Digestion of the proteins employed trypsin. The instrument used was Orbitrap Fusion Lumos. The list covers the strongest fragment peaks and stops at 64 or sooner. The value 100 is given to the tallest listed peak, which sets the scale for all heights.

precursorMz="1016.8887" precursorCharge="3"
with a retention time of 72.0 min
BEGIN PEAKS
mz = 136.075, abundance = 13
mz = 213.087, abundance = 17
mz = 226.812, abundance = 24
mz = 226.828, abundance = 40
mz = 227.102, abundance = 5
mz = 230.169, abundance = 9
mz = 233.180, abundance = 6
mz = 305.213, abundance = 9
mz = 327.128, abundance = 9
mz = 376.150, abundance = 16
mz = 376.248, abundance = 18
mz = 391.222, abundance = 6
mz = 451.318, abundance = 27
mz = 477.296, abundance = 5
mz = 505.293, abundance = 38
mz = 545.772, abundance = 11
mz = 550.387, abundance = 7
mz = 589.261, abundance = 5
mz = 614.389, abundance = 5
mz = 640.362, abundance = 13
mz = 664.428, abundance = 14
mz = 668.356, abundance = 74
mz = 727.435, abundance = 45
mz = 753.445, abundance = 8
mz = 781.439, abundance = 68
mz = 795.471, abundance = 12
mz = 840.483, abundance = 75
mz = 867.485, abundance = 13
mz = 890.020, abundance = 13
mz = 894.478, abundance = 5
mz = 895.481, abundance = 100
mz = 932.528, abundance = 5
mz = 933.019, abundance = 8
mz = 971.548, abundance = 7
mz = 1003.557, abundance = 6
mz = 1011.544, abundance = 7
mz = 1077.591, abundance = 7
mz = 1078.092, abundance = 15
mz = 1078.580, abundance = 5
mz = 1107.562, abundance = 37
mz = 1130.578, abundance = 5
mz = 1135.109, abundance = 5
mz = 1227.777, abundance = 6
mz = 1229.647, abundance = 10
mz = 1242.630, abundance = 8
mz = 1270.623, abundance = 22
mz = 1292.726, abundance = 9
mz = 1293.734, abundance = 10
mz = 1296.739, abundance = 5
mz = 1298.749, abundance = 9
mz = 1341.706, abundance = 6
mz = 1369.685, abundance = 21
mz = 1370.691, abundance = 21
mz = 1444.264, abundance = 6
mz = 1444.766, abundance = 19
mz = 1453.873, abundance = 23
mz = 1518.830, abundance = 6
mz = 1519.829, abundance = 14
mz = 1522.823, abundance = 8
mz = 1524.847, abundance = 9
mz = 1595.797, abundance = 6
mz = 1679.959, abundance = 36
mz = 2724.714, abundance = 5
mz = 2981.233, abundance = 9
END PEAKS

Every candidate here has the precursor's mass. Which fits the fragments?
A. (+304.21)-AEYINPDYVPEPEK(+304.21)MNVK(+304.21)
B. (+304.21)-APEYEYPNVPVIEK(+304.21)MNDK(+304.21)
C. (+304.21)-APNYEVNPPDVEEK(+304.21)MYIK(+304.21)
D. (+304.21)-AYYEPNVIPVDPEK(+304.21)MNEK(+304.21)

A - (+304.21)-AEYINPDYVPEPEK(+304.21)MNVK(+304.21).

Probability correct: 99%
Ion assignments: {"immonium Y": 136.075, "internal-PD": 213.087, "internal-PE": 227.102, "cleaved tag": 305.213, "internal-NPD": 327.128, "internal-PDY": 376.150, "b1": 376.248, "y1": 451.318, "a2": 477.296, "b2": 505.293, "y2": 550.387, "y5(2+)": 614.389, "a3": 640.362, "y3": 664.428, "b3": 668.356, "y7(2+)": 727.435, "a4": 753.445, "b4": 781.439, "y4": 795.471, "y9(2+)": 840.483, "a5": 867.485, "y10(2+)": 890.020, "b5": 895.481, "y11(2+)": 971.548, "internal-PEK(+304.21)MNV": 1003.557, "y13(2+)": 1077.591, "y13(2+)+i": 1078.092, "b7": 1107.562, "y5": 1227.777, "a8": 1242.630, "b8": 1270.623, "b9": 1369.685, "b9+i": 1370.691, "y7": 1453.873, "b11": 1595.797, "y9": 1679.959}